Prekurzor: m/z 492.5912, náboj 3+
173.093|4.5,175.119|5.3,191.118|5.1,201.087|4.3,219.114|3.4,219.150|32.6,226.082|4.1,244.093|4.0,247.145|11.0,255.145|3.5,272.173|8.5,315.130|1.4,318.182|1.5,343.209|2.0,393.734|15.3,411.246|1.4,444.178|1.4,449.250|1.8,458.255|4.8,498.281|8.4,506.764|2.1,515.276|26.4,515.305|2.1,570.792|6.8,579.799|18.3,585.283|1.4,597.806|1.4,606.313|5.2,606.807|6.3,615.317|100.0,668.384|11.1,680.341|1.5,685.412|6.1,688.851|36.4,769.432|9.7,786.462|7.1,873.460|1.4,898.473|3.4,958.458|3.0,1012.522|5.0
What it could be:
1. VFAENETGLSRPR (confidence 0.99)
Modifications: none
Calculated mass: 1474.7528 Da
Precursor error: -0.7 ppm
Intensity explained: 98%
Bond coverage: 10 of 12
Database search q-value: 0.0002
Protein match: Titin (Ttn, A2ASS6)
Precursor neutral mass: 1474.752 Da
Stretches of unproven order: G8-L9, S10-R11
Peak labels:
int. AE-CO: 173.093
y1: 175.119
int. FA-CO: 191.118
int. AE: 201.087
int. FA: 219.114
a2: 219.150
int. EN-H2O: 226.082
int. EN: 244.093
b2: 247.145
y2-NH3: 255.145
y2: 272.173
int. AEN: 315.130
b3: 318.182
y6(2+): 343.209
y7(2+): 393.734
y3-NH3: 411.246
y8-H2O(2+): 449.250
y8(2+): 458.255
y4-NH3: 498.281
y9-NH3(2+): 506.764
y9(2+): 515.276
y4: 515.305
y10-H2O(2+): 570.792
y10(2+): 579.799
y11-H2O(2+): 606.313
y11-NH3(2+): 606.807
y11(2+): 615.317
y6-NH3: 668.384
y12-NH3(2+): 680.341
y6: 685.412
y12(2+): 688.851
y7-NH3: 769.432
y7: 786.462
y8-NH3: 898.473
y9-NH3: 1012.522

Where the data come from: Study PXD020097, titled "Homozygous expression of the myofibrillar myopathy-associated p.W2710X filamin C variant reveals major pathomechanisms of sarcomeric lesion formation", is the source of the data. The sample was prepared from Mus musculus. Laser microdissection of type I and II soleus fiber sarcoplasm; formic acid lysis, reduction/alkylation, tryptic digestion; ~200 ng peptides on UltiMate 3000 nano LC coupled to Q Exactive, label-free DDA; Mascot search, spectral counting. Experimental condition: material: soleus muscle fiber sarcoplasm, laser-microdissected; extract: tryptic digest. Peptides were produced with trypsin as the protease. Data were collected on Q Exactive.